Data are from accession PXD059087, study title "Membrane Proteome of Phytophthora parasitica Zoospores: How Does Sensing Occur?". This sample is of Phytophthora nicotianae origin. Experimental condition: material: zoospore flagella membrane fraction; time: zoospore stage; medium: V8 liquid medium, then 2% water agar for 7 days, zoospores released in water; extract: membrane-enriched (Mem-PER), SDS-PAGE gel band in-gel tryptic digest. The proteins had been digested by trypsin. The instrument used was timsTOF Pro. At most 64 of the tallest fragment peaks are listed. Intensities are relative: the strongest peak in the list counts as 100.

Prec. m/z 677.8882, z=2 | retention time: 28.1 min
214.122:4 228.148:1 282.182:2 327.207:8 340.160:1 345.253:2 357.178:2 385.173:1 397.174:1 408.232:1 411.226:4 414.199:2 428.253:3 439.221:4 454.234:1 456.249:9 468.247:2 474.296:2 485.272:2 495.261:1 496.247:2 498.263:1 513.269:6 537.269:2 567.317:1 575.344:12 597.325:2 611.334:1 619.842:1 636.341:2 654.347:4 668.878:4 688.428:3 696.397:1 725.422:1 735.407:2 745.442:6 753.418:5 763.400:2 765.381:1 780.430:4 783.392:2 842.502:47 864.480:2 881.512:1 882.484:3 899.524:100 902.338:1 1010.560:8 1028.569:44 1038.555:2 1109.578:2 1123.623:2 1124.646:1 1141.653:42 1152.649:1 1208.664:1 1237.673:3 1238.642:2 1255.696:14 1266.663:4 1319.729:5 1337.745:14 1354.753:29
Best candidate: VNLEGPGITEVVK
Conf.: near certain, 99%
Calculated mass: 1353.7504 Da
Precursor mass error: +8.5 ppm
Bonds covered: 12 of 12
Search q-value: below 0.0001
Interpreted peaks:
mz,ion
214.122,b2
327.207,b3
345.253,y3
357.178,internal NLE
414.199,internal NLEG
428.253,a4
439.221,b4-NH3
456.249,b4
474.296,y4
485.272,a5
495.261,b5-H2O
496.247,b5-NH3
513.269,b5
575.344,y5
597.325,internal PGITEV
619.842,y12-NH3++
668.878,precursor-H2O++
688.428,y6
745.442,y7
763.400,b8-NH3
780.430,b8
842.502,y8
881.512,y9-H2O
899.524,y9
1010.560,y10-H2O
1028.569,y10
1109.578,b11
1141.653,y11
1208.664,b12
1237.673,y12-H2O
1255.696,y12